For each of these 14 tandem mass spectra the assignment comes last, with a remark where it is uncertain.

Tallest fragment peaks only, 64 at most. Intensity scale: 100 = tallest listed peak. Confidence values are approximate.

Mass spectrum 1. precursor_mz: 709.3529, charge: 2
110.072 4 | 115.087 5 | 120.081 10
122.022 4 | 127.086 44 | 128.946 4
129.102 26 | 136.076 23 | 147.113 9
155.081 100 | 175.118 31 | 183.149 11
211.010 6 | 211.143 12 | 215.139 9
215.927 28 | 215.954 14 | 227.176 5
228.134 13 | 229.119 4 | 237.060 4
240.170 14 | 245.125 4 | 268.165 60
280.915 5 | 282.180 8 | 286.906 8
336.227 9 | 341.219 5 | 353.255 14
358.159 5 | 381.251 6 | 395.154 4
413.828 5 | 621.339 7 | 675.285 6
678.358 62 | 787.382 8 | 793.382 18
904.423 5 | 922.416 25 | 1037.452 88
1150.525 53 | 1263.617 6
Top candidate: GPLLDEDGPSYVR
Probability: 99%
Also possible: none
Matched intensity: 75%
Source protein: Vacuolar proton pump subunit H (BRADI_1g25215v3, A0A0Q3GY51)
Interpreted peaks:
m/z 175.12: y1+
m/z 621.34: y5+
m/z 678.36: y6+
m/z 793.38: y7+
m/z 922.42: y8+
m/z 1037.45: y9+
m/z 1150.53: y10+
m/z 1263.62: y11+
m/z 155.08: b2+
m/z 268.17: b3+
m/z 381.25: b4+
m/z 904.42: y8-H2O+
m/z 127.09: a2+
m/z 240.17: a3+
m/z 353.26: a4+
m/z 183.15: int PL-CO
m/z 211.14: int PL
m/z 227.18: int LL
m/z 229.12: int LD
m/z 358.16: int LDE
m/z 136.08: immonium Y

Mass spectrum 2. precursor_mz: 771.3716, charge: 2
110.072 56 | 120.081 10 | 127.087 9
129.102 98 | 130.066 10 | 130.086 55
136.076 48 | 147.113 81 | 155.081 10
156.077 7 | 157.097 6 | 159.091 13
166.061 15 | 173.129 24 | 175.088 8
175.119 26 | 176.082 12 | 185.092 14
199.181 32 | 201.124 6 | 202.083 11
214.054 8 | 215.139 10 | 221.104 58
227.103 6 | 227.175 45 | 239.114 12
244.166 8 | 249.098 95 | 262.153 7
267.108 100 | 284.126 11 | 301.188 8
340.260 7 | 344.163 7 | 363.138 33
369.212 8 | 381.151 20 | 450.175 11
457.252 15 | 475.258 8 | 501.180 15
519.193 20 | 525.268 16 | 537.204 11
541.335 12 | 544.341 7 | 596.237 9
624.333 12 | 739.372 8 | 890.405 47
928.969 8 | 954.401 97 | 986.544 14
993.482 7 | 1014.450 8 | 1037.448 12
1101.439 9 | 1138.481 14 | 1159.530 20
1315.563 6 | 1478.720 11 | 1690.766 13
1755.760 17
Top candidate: LILTM[+15.9949]PTSM[+15.9949]SMER
Probability: 50%
Also possible: LILTM[+15.9949]PTSMSM[+15.9949]ER - 40%
Source protein: Cysteine synthase (LOC100839817, I1HC84)
Interpreted peaks under the best match:
m/z 175.12: y1+
m/z 954.40: y8+
m/z 1101.44: y9+
m/z 1315.56: y11+
m/z 227.18: b2+
m/z 340.26: b3+
m/z 890.41: y8-CH4SO+
m/z 1138.48: y10-CH4SO+
m/z 199.18: a2+
m/z 739.37: p-CH4SO++

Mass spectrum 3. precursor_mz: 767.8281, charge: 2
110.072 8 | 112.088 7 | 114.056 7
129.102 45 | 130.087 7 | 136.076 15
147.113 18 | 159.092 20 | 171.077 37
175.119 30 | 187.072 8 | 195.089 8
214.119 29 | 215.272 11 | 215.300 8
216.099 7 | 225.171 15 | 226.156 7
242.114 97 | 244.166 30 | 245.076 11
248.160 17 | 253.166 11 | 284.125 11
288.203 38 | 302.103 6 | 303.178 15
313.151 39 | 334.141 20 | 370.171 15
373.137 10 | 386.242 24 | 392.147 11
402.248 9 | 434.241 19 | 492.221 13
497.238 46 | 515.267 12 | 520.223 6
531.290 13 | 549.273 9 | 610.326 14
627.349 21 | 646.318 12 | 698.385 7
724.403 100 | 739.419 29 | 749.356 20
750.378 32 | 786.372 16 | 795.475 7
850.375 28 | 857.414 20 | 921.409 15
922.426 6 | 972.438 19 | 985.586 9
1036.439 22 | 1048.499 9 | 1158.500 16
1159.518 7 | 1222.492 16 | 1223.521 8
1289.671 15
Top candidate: [+42.0106]-AGAAGEDAGM[+15.9949]DEVQR
Probability: 99%
Also possible: none
Matched intensity: 39%
Source protein: isopentenyl-diphosphate Delta-isomerase (LOC100828970, I1GTN8)
Interpreted peaks:
m/z 175.12: y1+
m/z 303.18: y2+
m/z 402.25: y3+
m/z 531.29: y4+
m/z 646.32: y5+
m/z 850.38: y7+
m/z 921.41: y8+
m/z 1036.44: y9+
m/z 1222.49: y11+
m/z 114.06: b1+
m/z 171.08: b2+
m/z 242.11: b3+
m/z 313.15: b4+
m/z 370.17: b5+
m/z 786.37: y7-CH4SO+
m/z 857.41: y8-CH4SO+
m/z 972.44: y9-CH4SO+
m/z 1158.50: y11-CH4SO+
m/z 214.12: a3+
m/z 373.14: int AGED
m/z 112.09: immonium R-NH3

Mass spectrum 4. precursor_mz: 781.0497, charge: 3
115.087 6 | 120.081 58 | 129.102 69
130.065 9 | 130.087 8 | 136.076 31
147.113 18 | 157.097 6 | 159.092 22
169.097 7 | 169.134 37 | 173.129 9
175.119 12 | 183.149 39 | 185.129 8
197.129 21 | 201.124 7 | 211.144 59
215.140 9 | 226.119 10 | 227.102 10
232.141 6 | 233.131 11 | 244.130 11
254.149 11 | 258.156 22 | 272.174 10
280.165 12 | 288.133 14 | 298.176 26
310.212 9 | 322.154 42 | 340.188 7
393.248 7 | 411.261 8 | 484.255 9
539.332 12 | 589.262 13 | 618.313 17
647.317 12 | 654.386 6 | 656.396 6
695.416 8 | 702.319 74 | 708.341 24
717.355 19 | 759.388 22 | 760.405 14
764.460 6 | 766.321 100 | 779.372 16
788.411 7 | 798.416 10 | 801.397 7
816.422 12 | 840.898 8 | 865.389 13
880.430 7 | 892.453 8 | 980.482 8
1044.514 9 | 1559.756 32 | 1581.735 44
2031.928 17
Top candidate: LPVTWYPASFADKVPMTDM[+15.9949]R
Probability: 90%
Also possible: none
Matched intensity: 65%
Source protein: Fibronectin type III-like domain-containing protein (LOC100820868, A0A0Q3EAL0)
Interpreted peaks:
m/z 175.12: y1+
m/z 322.15: y2+
m/z 766.32: y6+
m/z 865.39: y7+
m/z 1581.74: y14+
m/z 2031.93: y17+
m/z 211.14: b2+
m/z 310.21: b3+
m/z 411.26: b4+
m/z 760.41: b6+
m/z 788.41: b14++
m/z 258.16: y2-CH4SO+
m/z 702.32: y6-CH4SO+
m/z 801.40: y7-CH4SO+
m/z 1044.51: y9-CH4SO+
m/z 393.25: b4-H2O+
m/z 183.15: a2+
m/z 169.10: int PA
m/z 169.13: int PV-CO
m/z 173.13: int VT-CO
m/z 197.13: int PV
m/z 201.12: int VT
m/z 244.13: int DK
m/z 280.17: int PVT-H2O
m/z 288.13: int TW
m/z 298.18: int PVT
m/z 484.26: int PVTW
m/z 589.26: int PASFAD
m/z 647.32: int PVTWY
m/z 120.08: immonium F
m/z 136.08: immonium Y
m/z 159.09: immonium W

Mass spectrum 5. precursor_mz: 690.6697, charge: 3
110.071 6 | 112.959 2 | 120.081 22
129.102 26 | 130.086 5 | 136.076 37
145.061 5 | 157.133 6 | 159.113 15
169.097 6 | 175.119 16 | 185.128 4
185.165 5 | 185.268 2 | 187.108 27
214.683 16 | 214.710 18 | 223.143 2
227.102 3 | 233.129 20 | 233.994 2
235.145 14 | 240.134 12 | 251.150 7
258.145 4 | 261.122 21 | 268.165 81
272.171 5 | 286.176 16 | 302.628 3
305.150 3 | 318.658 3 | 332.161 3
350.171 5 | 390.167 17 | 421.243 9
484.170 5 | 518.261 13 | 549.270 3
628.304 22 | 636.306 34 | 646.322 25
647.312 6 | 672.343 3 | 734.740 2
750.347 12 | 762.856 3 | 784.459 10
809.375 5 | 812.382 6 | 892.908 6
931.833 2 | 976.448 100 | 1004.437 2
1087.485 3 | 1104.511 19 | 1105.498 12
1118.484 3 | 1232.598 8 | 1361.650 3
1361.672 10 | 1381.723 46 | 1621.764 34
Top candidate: VSVYPYEKQPENPNSYR
Probability: 99%
Also possible: none
Matched intensity: 63%
Source protein: Large ribosomal subunit protein bL27c (BRADI_2g59210v3, I1HUQ6)
Interpreted peaks:
m/z 175.12: y1+
m/z 636.31: y5+
m/z 318.66: y5++
m/z 750.35: y6+
m/z 976.45: y8+
m/z 1104.51: y9+
m/z 1232.60: y10+
m/z 1361.65: y11+
m/z 762.86: y12++
m/z 1621.76: y13+
m/z 892.91: y14++
m/z 187.11: b2+
m/z 286.18: b3+
m/z 261.12: y4-H2O++
m/z 1087.49: y9-NH3+
m/z 169.10: b2-H2O+
m/z 268.17: b3-H2O+
m/z 159.11: a2+
m/z 227.10: int PE
m/z 240.13: int EK-H2O
m/z 258.15: int EK
m/z 332.16: int SVY-H2O
m/z 350.17: int SVY
m/z 390.17: int PYE
m/z 518.26: int PYEK
m/z 549.27: int YEKQ
m/z 646.32: int PYEKQ
m/z 136.08: immonium Y

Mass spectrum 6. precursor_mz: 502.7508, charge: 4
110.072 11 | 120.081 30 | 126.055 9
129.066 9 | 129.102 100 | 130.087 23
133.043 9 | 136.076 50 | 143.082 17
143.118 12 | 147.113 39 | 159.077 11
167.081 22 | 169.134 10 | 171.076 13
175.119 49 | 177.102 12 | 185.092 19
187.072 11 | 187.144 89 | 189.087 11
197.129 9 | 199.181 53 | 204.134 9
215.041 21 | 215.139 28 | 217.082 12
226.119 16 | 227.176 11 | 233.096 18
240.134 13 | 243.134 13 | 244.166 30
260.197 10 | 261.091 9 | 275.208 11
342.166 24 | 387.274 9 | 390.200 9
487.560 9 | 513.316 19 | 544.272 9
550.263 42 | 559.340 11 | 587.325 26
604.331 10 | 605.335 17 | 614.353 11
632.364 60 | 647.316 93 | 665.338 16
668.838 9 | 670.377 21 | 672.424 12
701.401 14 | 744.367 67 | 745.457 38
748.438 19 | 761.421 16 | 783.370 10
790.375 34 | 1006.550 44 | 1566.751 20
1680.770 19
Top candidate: LLTDNDC[+57.0215]RLEIC[+57.0215]TEKK
Probability: 90%
Also possible: none
Matched intensity: 26%
Source protein: glycerate dehydrogenase (BRADI_3g00330v3, A0A0Q3J335)
Interpreted peaks:
m/z 147.11: y1+
m/z 275.21: y2+
m/z 665.34: y5+
m/z 668.84: y10++
m/z 783.37: y12++
m/z 1680.77: y13+
m/z 227.18: b2+
m/z 129.10: y1-H2O+
m/z 130.09: y1-NH3+
m/z 647.32: y5-H2O+
m/z 199.18: a2+
m/z 133.04: immonium C(cam)

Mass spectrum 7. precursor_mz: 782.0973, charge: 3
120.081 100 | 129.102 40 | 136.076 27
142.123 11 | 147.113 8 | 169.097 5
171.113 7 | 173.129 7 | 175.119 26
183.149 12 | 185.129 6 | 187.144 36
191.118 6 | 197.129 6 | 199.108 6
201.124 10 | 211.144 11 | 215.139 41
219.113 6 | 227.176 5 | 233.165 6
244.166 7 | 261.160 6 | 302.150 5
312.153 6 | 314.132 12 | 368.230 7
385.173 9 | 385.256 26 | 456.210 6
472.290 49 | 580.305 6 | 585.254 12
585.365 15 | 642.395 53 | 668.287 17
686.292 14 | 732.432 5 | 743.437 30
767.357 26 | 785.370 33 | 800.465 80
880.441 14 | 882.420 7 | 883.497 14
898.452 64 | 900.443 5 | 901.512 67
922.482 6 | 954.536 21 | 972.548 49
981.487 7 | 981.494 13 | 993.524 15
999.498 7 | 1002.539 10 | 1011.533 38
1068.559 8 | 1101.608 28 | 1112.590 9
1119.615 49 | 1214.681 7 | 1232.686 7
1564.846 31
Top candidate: ITPTDAAETVLLFATGTGISPIR
Probability: 99%
Also possible: none
Matched intensity: 68%
Source protein: FAD-binding FR-type domain-containing protein (LOC100838388, I1HJ25)
Interpreted peaks:
m/z 175.12: y1+
m/z 385.26: y3+
m/z 472.29: y4+
m/z 585.37: y5+
m/z 642.40: y6+
m/z 743.44: y7+
m/z 800.47: y8+
m/z 901.51: y9+
m/z 972.55: y10+
m/z 1119.62: y11+
m/z 1232.69: y12+
m/z 215.14: b2+
m/z 900.44: b9+
m/z 999.50: b10+
m/z 1112.59: b11+
m/z 368.23: y3-NH3+
m/z 883.50: y9-H2O+
m/z 954.54: y10-H2O+
m/z 1101.61: y11-H2O+
m/z 1214.68: y12-H2O+
m/z 197.13: b2-H2O+
m/z 882.42: b9-H2O+
m/z 981.49: b10-H2O+
m/z 187.14: a2+
m/z 171.11: int GI
m/z 173.13: int TV-CO
m/z 183.15: int PI-CO
m/z 191.12: int FA-CO
m/z 199.11: int TP
m/z 201.12: int TV
m/z 211.14: int PI
m/z 219.11: int FA
m/z 227.18: int LL
m/z 233.17: int LF-CO
m/z 261.16: int LF
m/z 314.13: int PTD
m/z 385.17: int PTDA
m/z 456.21: int PTDAA
m/z 585.25: int PTDAAE
m/z 120.08: immonium F

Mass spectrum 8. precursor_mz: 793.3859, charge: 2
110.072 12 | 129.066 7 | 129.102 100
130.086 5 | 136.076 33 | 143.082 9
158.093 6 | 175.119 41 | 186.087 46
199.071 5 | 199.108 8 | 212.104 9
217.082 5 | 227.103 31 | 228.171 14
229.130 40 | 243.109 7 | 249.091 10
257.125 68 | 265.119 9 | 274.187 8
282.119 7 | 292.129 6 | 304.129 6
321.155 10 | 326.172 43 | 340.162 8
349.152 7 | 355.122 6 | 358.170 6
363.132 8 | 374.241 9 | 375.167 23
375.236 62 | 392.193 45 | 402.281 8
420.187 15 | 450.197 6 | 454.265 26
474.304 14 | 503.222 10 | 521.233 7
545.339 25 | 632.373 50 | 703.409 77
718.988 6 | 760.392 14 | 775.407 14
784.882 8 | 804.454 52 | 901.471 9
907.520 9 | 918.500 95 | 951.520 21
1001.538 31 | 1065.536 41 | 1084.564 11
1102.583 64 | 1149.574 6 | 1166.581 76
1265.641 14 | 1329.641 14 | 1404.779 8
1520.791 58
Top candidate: AGGAYTM[+15.9949]NTASAVTVR
Probability: 99%
Also possible: none
Matched intensity: 66%
Source protein: 60S ribosomal protein L37a (LOC100838292, I1HQE0)
Interpreted peaks:
m/z 175.12: y1+
m/z 274.19: y2+
m/z 375.24: y3+
m/z 474.30: y4+
m/z 545.34: y5+
m/z 632.37: y6+
m/z 703.41: y7+
m/z 804.45: y8+
m/z 918.50: y9+
m/z 1065.54: y10+
m/z 1166.58: y11+
m/z 1329.64: y12+
m/z 129.07: b2+
m/z 186.09: b3+
m/z 257.13: b4+
m/z 420.19: b5+
m/z 521.23: b6+
m/z 901.47: y9-NH3+
m/z 1001.54: y10-CH4SO+
m/z 1102.58: y11-CH4SO+
m/z 1265.64: y12-CH4SO+
m/z 503.22: b6-H2O+
m/z 158.09: a3+
m/z 229.13: a4+
m/z 392.19: a5+
m/z 249.09: int TM[+15.9949]
m/z 265.12: int YT
m/z 292.13: int GAY
m/z 349.15: int GGAY
m/z 363.13: int TM[+15.9949]N
m/z 136.08: immonium Y

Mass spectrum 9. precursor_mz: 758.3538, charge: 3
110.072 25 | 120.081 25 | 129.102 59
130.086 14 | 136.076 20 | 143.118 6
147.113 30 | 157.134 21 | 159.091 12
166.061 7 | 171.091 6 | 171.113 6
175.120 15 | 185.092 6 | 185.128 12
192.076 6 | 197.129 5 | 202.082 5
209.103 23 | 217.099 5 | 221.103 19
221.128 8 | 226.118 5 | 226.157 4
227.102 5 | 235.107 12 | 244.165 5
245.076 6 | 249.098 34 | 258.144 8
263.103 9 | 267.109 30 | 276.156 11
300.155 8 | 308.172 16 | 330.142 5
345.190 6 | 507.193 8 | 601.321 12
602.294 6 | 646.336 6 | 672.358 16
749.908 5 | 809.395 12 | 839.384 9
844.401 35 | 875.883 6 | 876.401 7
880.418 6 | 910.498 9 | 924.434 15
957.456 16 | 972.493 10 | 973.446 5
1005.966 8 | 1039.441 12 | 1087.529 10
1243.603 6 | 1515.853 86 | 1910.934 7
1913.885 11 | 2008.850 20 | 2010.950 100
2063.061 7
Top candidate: FDPPEGISLDDDKGDAPVEEK
Probability: 90%
Also possible: none
Matched intensity: 42%
Source protein: L-ascorbate peroxidase (LOC100836984, I1IAH0)
Interpreted peaks:
m/z 147.11: y1+
m/z 276.16: y2+
m/z 601.32: y5+
m/z 672.36: y6+
m/z 844.40: y8+
m/z 972.49: y9+
m/z 1087.53: y10+
m/z 1913.89: y18+
m/z 957.46: y18++
m/z 2010.95: y19+
m/z 1005.97: y19++
m/z 263.10: b2+
m/z 129.10: y1-H2O+
m/z 130.09: y1-NH3+
m/z 258.14: y2-H2O+
m/z 876.40: b17-H2O++
m/z 235.11: a2+
m/z 300.16: int EGI
m/z 120.08: immonium F

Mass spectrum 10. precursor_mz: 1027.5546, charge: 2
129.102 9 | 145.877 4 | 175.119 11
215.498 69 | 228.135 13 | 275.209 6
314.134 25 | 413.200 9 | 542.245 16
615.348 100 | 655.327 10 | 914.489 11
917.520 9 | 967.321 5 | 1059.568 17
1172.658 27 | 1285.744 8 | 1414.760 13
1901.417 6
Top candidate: INPTDVEIIANELELDKK
Probability: 90%
Also possible: none
Matched intensity: 33%
Source protein: Nascent polypeptide-associated complex subunit alpha-like UBA domain-containing protein (LOC100842831, I1GL99)
Interpreted peaks:
m/z 275.21: y2+
m/z 1059.57: y9+
m/z 1172.66: y10+
m/z 1285.74: y11+
m/z 228.14: b2+
m/z 129.10: y1-H2O+
m/z 314.13: int PTD
m/z 542.25: int PTDVE

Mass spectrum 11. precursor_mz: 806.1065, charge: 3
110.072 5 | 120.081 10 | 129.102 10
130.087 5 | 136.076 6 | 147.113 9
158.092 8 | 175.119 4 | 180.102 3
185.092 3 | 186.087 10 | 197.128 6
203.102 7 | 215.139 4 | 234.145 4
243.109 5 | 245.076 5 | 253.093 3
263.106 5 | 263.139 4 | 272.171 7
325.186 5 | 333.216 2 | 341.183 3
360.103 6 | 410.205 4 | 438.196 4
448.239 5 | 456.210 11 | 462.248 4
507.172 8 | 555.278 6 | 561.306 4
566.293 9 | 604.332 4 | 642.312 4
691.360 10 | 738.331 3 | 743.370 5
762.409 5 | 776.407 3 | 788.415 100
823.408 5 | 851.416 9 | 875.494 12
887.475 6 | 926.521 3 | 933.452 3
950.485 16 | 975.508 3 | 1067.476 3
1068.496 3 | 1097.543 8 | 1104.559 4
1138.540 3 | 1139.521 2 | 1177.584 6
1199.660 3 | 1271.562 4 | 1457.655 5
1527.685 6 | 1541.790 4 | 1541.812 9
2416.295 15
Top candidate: LSLHDPVLPLNIEAQSKDDAIK
Probability: 90%
Also possible: none
Matched intensity: 20%
Source protein: phosphoglucomutase (alpha-D-glucose-1,6-bisphosphate-dependent) (LOC100845876, I1GUT5)
Interpreted peaks:
m/z 147.11: y1+
m/z 776.41: y7+
m/z 975.51: y9+
m/z 1104.56: y10+
m/z 1541.81: y14+
m/z 566.29: b5+
m/z 762.41: b7+
m/z 875.49: b8+
m/z 1199.66: b11+
m/z 129.10: y1-H2O+
m/z 130.09: y1-NH3+
m/z 2416.30: p+
m/z 110.07: immonium H

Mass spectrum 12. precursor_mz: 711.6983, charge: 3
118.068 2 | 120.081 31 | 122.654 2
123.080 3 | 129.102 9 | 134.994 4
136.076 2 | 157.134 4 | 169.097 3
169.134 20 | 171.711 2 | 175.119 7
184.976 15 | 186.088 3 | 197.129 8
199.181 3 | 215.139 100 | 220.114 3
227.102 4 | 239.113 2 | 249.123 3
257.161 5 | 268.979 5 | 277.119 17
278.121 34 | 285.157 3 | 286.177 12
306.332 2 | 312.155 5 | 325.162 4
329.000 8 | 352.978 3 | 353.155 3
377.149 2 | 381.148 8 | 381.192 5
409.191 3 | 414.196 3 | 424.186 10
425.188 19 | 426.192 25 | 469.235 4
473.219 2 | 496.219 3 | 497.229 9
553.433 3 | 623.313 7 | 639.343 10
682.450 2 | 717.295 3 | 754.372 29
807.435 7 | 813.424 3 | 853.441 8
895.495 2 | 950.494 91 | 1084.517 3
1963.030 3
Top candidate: AGGVEGGALTVDGVPVDSYLTR
Probability: 90%
Also possible: none
Matched intensity: 31%
Source protein: V-type proton ATPase subunit C (VatpC, C6ZDC2)
Interpreted peaks:
m/z 175.12: y1+
m/z 639.34: y5+
m/z 754.37: y6+
m/z 853.44: y7+
m/z 950.49: y8+
m/z 186.09: b3+
m/z 285.16: b4+
m/z 414.20: b5+
m/z 813.42: b10+
m/z 1084.52: b13+
m/z 257.16: a4+
m/z 286.18: int ALT
m/z 312.16: int PVD
m/z 136.08: immonium Y

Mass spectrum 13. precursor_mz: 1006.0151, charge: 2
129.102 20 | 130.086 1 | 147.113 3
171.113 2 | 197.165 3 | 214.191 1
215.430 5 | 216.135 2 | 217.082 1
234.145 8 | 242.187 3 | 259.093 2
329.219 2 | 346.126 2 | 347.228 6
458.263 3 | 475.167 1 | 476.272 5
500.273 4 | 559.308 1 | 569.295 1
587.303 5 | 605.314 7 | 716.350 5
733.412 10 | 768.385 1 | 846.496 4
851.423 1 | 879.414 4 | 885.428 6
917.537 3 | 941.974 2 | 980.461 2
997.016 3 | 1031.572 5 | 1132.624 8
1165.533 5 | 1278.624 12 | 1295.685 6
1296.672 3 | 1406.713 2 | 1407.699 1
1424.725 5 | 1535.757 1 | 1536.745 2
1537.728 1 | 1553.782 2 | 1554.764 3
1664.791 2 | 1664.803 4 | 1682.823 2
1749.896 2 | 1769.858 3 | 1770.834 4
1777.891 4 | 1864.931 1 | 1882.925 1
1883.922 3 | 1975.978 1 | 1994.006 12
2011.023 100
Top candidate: KISEEEYTNAIKEEISK
Probability: 99%
Also possible: none
Matched intensity: 88%
Source protein: 5-methyltetrahydropteroyltriglutamate--homocysteine S-methyltransferase (LOC100837608, I1IG93)
Interpreted peaks:
m/z 147.11: y1+
m/z 234.15: y2+
m/z 347.23: y3+
m/z 476.27: y4+
m/z 605.31: y5+
m/z 733.41: y6+
m/z 846.50: y7+
m/z 917.54: y8+
m/z 1031.57: y9+
m/z 1132.62: y10+
m/z 1295.69: y11+
m/z 1424.73: y12+
m/z 1553.78: y13+
m/z 1682.82: y14+
m/z 1769.86: y15+
m/z 885.43: y15++
m/z 1882.93: y16+
m/z 941.97: y16++
m/z 242.19: b2+
m/z 329.22: b3+
m/z 458.26: b4+
m/z 587.30: b5+
m/z 716.35: b6+
m/z 879.41: b7+
m/z 980.46: b8+
m/z 1165.53: b10+
m/z 1278.62: b11+
m/z 1406.71: b12+
m/z 1535.76: b13+
m/z 768.39: b13++
m/z 1664.80: b14+
m/z 1777.89: b15+
m/z 1864.93: b16+
m/z 129.10: y1-H2O+
m/z 130.09: y1-NH3+
m/z 216.14: y2-H2O+
m/z 1407.70: y12-NH3+
m/z 1536.75: y13-NH3+
m/z 569.30: b5-H2O+
m/z 214.19: a2+
m/z 559.31: a5+
m/z 1749.90: a15+
m/z 997.02: p-H2O++
m/z 2011.02: p+
m/z 217.08: int SE
m/z 259.09: int EE
m/z 346.13: int SEE
m/z 475.17: int SEEE
m/z 500.27: int IKEE

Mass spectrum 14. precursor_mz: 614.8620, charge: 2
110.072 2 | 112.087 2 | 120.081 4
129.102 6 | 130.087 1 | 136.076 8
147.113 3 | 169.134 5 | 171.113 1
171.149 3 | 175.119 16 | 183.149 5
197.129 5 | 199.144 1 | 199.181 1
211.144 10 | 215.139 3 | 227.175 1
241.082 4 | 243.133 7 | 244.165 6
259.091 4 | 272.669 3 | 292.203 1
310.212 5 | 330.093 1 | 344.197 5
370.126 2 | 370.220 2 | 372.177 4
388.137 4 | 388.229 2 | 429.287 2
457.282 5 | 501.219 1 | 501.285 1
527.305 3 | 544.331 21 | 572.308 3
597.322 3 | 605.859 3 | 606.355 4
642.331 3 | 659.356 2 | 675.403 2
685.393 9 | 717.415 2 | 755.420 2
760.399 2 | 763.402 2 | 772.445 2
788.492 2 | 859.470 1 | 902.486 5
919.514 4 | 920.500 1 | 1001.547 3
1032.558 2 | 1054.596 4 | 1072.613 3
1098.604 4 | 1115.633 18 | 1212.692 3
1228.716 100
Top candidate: LPVFLDGGVRR
Probability: 50%
Also possible: IPVFLDGGVRR - 50%
Interpreted peaks under the best match:
m/z 175.12: y1+
m/z 544.33: y5+
m/z 272.67: y5++
m/z 659.36: y6+
m/z 772.45: y7+
m/z 919.51: y8+
m/z 1115.63: y10+
m/z 211.14: b2+
m/z 310.21: b3+
m/z 457.28: b4+
m/z 685.39: b6+
m/z 1054.60: b10+
m/z 527.31: y5-NH3+
m/z 642.33: y6-NH3+
m/z 755.42: y7-NH3+
m/z 902.49: y8-NH3+
m/z 1001.55: y9-NH3+
m/z 501.29: y9-NH3++
m/z 1098.60: y10-NH3+
m/z 292.20: b3-H2O+
m/z 183.15: a2+
m/z 429.29: a4+
m/z 605.86: p-H2O++
m/z 606.36: p-NH3++
m/z 1228.72: p+
m/z 344.20: int PVF
m/z 370.22: int GGVR
m/z 572.31: int PVFLD
m/z 112.09: immonium R-NH3
m/z 120.08: immonium F

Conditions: The sample derives from Brachypodium distachyon. Co-IP eluates run briefly on 12.5% SDS-PAGE, excised as single band, reduced, alkylated, in-gel trypsin digested; nanoLC on C18 PepMap 25 cm, 30 min gradient; Q Exactive HF-X top-15 DDA with HCD. The proteins had been digested by trypsin. Where isotope peaks gave a fragment's charge, it was converted to its singly charged m/z.